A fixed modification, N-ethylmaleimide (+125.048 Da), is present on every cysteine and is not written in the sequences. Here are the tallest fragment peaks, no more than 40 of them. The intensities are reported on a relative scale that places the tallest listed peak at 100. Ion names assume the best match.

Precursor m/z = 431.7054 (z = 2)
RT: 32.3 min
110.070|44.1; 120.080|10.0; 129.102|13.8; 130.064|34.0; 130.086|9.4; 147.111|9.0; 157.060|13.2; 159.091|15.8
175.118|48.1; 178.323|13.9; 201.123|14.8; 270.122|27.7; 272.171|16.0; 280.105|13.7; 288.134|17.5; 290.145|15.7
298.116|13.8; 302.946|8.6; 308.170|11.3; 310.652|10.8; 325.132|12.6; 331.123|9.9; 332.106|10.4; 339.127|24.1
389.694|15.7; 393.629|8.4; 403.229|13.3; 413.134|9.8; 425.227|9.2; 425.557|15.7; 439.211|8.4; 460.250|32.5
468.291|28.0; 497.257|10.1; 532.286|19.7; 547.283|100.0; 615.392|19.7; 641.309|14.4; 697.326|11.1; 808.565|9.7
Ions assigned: 159.09 immonium W, 175.12 y1, 288.13 a2, 290.15 y2, 298.12 b2-H2O, 403.23 y3, 460.25 y4, 547.28 y5
Putative peptide: EWSGIDR (firm, 99%)
Formula: C37H55N11O13
Calculated monoisotopic mass: 861.3981 Da
Error: -2.1 ppm
Bonds covered: 5 of 6
Measured neutral mass: 861.396 Da

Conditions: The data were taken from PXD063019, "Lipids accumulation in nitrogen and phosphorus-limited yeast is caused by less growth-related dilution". The study's record names Yarrowia lipolytica and Rhodotorula toruloides. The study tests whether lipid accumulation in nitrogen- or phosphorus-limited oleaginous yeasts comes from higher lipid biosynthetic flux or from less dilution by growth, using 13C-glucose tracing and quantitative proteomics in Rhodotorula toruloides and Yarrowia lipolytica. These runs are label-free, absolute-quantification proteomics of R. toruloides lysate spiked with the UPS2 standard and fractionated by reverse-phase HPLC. Experimental condition: strain: IFO0880; material: cells; method: label-free data-dependent acquisition, Orbitrap Fusion Lumos. Digestion of the proteins employed trypsin. Ion dissociation was performed by HCD.